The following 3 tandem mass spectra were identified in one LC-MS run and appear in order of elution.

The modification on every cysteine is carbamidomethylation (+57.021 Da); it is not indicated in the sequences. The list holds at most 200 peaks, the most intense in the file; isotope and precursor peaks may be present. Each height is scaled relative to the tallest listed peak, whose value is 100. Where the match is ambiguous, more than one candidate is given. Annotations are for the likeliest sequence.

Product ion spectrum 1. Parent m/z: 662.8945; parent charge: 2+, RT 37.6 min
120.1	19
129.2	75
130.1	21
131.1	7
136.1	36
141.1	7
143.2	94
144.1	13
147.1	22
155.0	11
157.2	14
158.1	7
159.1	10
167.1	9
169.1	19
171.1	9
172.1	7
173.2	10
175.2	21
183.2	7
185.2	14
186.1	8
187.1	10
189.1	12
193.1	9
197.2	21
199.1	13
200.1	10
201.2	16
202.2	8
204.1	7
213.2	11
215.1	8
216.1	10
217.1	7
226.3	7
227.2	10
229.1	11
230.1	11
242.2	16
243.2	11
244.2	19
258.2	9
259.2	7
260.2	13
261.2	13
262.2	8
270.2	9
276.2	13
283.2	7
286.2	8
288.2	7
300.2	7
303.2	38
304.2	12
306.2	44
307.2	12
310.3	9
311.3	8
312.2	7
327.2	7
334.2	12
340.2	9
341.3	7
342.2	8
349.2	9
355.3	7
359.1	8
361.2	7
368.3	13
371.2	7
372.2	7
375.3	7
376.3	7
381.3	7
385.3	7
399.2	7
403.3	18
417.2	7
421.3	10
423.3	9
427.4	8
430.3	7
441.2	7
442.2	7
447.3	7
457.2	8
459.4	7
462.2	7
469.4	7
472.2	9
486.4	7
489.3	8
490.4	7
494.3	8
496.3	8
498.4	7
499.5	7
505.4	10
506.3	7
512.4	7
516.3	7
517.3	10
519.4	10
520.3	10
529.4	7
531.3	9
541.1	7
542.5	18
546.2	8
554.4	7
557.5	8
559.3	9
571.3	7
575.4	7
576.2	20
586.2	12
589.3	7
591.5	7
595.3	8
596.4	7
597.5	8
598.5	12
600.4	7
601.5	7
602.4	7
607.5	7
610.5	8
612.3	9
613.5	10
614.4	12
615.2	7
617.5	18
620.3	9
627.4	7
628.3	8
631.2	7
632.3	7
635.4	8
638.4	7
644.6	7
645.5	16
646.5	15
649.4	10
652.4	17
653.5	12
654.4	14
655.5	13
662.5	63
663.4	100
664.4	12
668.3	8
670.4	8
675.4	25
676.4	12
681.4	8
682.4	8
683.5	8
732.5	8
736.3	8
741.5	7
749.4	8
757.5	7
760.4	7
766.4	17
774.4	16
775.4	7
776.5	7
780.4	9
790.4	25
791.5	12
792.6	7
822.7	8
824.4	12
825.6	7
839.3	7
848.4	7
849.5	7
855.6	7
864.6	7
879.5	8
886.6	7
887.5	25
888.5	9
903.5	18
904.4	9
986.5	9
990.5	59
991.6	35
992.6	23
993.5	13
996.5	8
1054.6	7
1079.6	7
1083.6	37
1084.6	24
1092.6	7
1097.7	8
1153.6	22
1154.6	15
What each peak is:
m/z 129.2: y1-H2O
m/z 1083.6: y10
m/z 887.5: y8
m/z 1084.6: y10 isotope
m/z 147.1: y1
m/z 774.4: y7
m/z 645.5: y6
m/z 242.2: b2
m/z 260.2: y2
m/z 421.3: b4-NH3
m/z 986.5: y9
m/z 888.5: y8 isotope
m/z 489.3: y4
m/z 627.4: y6-H2O
m/z 775.4: y7 isotope
m/z 375.3: y3
m/z 571.3: y5-NH3
Possible sequences:
  KLPVIEGVNDIK [0.90]

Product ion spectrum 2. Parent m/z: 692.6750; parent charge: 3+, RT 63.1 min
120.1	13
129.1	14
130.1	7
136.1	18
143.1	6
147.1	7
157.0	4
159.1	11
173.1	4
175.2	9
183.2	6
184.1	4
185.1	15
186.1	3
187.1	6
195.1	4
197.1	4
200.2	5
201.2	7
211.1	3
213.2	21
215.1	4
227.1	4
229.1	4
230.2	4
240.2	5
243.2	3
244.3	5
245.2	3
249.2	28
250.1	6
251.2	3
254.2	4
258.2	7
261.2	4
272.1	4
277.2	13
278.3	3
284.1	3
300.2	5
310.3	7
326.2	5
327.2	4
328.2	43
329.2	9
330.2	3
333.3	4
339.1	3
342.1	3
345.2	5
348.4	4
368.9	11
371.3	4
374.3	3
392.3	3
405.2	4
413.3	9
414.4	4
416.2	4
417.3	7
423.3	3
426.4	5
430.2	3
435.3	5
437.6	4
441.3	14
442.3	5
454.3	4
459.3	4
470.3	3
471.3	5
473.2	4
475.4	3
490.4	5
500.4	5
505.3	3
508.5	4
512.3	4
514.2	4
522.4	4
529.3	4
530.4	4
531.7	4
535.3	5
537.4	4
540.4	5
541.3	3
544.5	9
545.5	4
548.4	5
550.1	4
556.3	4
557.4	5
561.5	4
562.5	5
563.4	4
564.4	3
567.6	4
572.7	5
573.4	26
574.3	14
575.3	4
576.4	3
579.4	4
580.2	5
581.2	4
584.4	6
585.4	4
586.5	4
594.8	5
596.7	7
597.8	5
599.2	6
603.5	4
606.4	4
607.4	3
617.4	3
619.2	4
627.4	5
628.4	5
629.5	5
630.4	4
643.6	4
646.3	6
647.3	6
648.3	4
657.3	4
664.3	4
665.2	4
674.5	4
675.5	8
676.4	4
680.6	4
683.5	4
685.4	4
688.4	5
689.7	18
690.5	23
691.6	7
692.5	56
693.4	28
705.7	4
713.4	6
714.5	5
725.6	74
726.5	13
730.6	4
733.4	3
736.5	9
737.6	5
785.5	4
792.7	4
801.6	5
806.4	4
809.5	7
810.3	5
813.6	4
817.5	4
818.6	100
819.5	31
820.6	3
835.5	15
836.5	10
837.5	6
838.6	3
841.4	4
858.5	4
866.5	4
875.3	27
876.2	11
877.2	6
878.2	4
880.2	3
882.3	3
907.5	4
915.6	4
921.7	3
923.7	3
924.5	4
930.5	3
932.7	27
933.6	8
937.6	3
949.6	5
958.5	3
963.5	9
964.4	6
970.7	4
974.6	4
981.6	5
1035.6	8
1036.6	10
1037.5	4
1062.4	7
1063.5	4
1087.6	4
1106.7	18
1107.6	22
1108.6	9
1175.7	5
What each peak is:
m/z 818.6: y13^2
m/z 725.6: y12^2
m/z 328.2: b3
m/z 875.3: y14^2
m/z 932.7: y15^2
m/z 213.2: b2
m/z 689.7: y11^2
m/z 136.1: Y immonium
m/z 185.1: a2
m/z 441.3: b4
m/z 159.1: W immonium
m/z 368.9: y5^2
m/z 963.5: y7-NH3
m/z 175.2: y1
m/z 736.5: y5
m/z 413.3: a4
m/z 964.4: y7-NH3 isotope
m/z 737.6: y5 isotope
m/z 442.3: b4 isotope
m/z 627.4: b5
m/z 785.5: b7
Possible sequences:
  DPDLWASVLVEDNQYRR [0.99]

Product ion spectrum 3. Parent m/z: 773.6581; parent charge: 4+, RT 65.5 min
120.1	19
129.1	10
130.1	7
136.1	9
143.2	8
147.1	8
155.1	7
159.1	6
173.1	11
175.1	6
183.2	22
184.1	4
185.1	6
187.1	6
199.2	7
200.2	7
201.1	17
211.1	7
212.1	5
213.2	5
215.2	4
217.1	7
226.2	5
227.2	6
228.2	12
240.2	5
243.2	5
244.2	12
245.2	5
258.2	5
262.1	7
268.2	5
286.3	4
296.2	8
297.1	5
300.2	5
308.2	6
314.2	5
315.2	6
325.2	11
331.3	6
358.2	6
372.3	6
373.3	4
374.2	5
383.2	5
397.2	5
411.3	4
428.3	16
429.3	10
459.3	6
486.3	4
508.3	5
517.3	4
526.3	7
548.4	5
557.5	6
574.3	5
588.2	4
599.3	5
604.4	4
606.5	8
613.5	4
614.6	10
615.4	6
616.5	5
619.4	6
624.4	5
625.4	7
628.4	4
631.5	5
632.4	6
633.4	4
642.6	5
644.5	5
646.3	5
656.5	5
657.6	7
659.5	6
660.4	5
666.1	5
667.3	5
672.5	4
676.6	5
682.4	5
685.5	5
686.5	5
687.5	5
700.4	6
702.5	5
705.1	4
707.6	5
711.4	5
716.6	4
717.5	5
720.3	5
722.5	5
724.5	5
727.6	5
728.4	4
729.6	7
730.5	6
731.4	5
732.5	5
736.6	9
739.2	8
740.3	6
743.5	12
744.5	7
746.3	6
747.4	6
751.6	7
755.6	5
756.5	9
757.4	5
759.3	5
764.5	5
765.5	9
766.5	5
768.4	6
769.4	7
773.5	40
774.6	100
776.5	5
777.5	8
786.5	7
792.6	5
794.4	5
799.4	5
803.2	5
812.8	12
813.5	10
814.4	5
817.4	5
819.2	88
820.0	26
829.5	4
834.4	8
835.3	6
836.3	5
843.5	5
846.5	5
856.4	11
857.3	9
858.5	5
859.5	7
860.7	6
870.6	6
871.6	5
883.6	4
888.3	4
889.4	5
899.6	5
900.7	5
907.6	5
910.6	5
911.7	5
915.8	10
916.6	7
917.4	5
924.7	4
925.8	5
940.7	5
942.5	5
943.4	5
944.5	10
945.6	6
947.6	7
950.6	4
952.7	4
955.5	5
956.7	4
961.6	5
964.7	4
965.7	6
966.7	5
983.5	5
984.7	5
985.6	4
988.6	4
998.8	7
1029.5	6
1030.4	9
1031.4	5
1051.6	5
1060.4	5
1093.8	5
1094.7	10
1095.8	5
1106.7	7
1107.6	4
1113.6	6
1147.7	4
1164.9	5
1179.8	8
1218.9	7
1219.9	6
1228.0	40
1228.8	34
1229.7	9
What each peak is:
m/z 819.2: y22^3
m/z 1228.0: y22^2
m/z 183.2: b2-H2O
m/z 120.1: F immonium
m/z 201.1: b2
m/z 428.3: b4
m/z 743.5: y6
m/z 244.2: y2
m/z 173.1: a2
m/z 856.4: y7
m/z 915.8: y16^2
m/z 129.1: y1-H2O
m/z 736.6: y13^2
m/z 296.2: b3-H2O
m/z 606.5: y5
m/z 147.1: y1
m/z 786.5: y21^3
m/z 744.5: y6 isotope
m/z 1113.6: y10
m/z 358.2: y3
m/z 459.3: y4
m/z 955.5: y8
m/z 314.2: b3
m/z 286.3: a3
Possible sequences:
  LSINPIPGIEEVNMIKDDGTVIHFTNPK [0.99]

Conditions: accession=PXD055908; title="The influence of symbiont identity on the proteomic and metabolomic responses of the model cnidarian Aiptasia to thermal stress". Organism(s): Exaiptasia diaphana. Digestion protease: trypsin. The measurements used Orbitrap Fusion Lumos as the mass spectrometer and HCD for fragmentation. MS2 resolution: low (0.5 m/z tolerance).